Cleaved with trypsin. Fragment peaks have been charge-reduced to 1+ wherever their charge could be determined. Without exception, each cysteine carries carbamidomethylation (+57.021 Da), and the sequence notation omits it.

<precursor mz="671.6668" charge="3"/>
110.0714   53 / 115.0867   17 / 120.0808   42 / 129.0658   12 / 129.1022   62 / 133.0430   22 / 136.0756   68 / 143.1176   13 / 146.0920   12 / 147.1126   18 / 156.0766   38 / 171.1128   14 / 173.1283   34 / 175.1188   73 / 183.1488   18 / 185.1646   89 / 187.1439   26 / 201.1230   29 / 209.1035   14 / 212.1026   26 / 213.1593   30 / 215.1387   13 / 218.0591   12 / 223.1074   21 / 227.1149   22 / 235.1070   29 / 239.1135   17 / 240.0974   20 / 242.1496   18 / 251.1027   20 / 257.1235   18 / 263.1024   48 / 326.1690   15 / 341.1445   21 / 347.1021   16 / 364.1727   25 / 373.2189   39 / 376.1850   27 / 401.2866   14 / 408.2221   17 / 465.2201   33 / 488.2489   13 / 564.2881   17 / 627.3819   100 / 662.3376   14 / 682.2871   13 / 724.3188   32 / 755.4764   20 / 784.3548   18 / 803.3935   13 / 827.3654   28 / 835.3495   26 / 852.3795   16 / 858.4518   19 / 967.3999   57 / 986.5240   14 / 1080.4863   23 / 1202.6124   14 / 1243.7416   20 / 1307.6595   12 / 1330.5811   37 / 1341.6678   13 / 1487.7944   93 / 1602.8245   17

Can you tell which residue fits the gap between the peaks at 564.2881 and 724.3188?
With a residue mass of 160.0306, cysteine (C) with carbamidomethylation matches the gap of 160.0307.

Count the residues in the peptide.
Residue count: 17.

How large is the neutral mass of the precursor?
The neutral mass is 2011.979 Da, from (m/z − 1.00728) × 3.

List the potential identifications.
VLQQTISYIDQCVTHAH (0.99)

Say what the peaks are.
- immonium H, 110.0714
- immonium C(cam), 133.0430
- immonium Y, 136.0756
- y1+, 156.0766
- a2+, 185.1646
- y2-H2O+, 209.1035
- b2+, 213.1593
- y2+, 227.1149
- y3+, 364.1727
- y4+, 465.2201
- y5+, 564.2881
- y6+, 724.3188
- y7-NH3+, 835.3495
- y7+, 852.3795
- y8+, 967.3999
- y9+, 1080.4863
- y11+, 1330.5811

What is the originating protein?
Importin-7 isoform X1 (LOC118279335, A0A9R0DII1, Spodoptera frugiperda), residues 321 to 337 (shared; other genes: 1).

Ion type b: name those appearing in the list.
b2.

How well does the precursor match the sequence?
That is an error of 0.0 ppm, since the calculated m/z is 671.6668.

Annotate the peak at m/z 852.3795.
At m/z 852.3795 the ion is y7+, which denotes the last 7 residues (QCVTHAH), charge 1+.